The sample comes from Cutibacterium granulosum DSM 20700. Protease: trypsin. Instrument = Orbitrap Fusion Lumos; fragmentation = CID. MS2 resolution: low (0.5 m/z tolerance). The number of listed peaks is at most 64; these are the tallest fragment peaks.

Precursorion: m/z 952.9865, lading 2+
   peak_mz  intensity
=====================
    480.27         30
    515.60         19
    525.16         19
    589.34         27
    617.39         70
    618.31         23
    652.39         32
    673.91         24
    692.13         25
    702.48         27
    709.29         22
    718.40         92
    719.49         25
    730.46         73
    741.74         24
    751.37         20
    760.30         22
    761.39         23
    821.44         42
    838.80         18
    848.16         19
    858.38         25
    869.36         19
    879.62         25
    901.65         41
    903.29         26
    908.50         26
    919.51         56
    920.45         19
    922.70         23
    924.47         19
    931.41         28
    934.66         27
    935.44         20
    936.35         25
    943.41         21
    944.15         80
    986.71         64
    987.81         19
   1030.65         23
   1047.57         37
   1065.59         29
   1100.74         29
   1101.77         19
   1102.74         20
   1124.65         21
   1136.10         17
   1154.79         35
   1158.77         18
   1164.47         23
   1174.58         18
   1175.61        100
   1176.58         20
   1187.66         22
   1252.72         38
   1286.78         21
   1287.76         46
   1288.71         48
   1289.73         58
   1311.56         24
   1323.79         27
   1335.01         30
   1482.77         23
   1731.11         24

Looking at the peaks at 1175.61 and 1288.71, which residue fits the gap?
The residue mass of leucine or isoleucine (L/I) is 113.08, which matches the gap of 113.10.

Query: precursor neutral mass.
A neutral mass of 1903.958 Da follows from (m/z − 1.00728) × 2.

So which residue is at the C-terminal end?
The residue is arginine (R).

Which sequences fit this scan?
{"[Gln->pyro-Glu]-QVVLGHIQQGGSPSPFDR": 0.99}

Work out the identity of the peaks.
480.27: b5, 589.34: a6, 617.39: b6, 618.31: b6 isotope, 702.48: a7, 718.40: y6, 719.49: y6 isotope, 730.46: b7, 848.16: y16++, 919.51: y9, 920.45: y9 isotope, 944.15: parent-H2O++, 986.71: b9, 987.81: b9 isotope, 1047.57: y10, 1100.74: b11, 1101.77: b11 isotope, 1175.61: y11, 1176.58: y11 isotope, 1187.66: b12, 1288.71: y12, 1482.77: y14

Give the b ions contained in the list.
b5, b6, b7, b9, b11 and b12.

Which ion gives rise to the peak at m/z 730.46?
The peak at m/z 730.46 is b7: the first 7 residues (QVVLGHI), charge 1+.

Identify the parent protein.
6-phosphofructokinase (L860_07000, A0A9X5LTH3), residues 664 to 681 (shared; other genes: 1).